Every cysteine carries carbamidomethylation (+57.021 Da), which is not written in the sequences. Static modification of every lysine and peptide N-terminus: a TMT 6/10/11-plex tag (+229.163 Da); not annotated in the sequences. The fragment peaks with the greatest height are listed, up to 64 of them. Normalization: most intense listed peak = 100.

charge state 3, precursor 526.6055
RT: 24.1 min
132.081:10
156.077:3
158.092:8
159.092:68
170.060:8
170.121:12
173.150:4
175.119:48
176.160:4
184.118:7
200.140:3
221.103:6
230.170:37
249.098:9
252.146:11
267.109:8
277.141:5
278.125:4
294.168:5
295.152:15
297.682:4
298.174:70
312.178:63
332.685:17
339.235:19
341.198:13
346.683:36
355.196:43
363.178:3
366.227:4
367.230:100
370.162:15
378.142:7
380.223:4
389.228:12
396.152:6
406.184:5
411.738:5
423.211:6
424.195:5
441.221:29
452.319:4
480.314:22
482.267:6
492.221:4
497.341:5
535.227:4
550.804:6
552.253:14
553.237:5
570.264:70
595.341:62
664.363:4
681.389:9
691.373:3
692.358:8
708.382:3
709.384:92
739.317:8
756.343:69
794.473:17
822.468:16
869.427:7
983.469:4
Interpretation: HLDNLWEEHR
Reliability: high, 99%
Alternative assignments: none
Modified residues: only the fixed ones
Calculated monoisotopic mass: 1576.7949 Da
Share of listed intensity explained: 86%
Bond coverage: 9 of 9
Precursor neutral mass: 1576.795 Da
Stretches of unproven order: none
Fragment annotation:
ion	m/z
y1	175.12
y2	312.18
y3	441.22
y4	570.26
y5	756.34
y6	869.43
y7	983.47
b1	367.23
b1++	184.12
b2	480.31
b3	595.34
b3++	298.17
b4	709.38
b4++	355.20
b5	822.47
b5++	411.74
y1-NH3	158.09
y2-H2O	294.17
y2-NH3	295.15
y3-H2O	423.21
y3-NH3	424.20
y4-H2O	552.25
y4-NH3	553.24
y5-NH3	739.32
y5-NH3++	370.16
b4-H2O	691.37
b4-NH3	692.36
b4-NH3++	346.68
a1	339.24
a2	452.32
a4	681.39
a5	794.47
internal-EH-H2O	249.10
internal-EH	267.11
internal-EEH-H2O	378.14
internal-EEH	396.15
imm W	159.09
cleaved tag	230.17

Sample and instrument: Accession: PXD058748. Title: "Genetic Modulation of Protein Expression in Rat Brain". The sample was taken from Rattus norvegicus. Experimental condition: material: whole brain. Peptides were produced with trypsin as the protease. Run on Orbitrap Fusion, fragmented with HCD.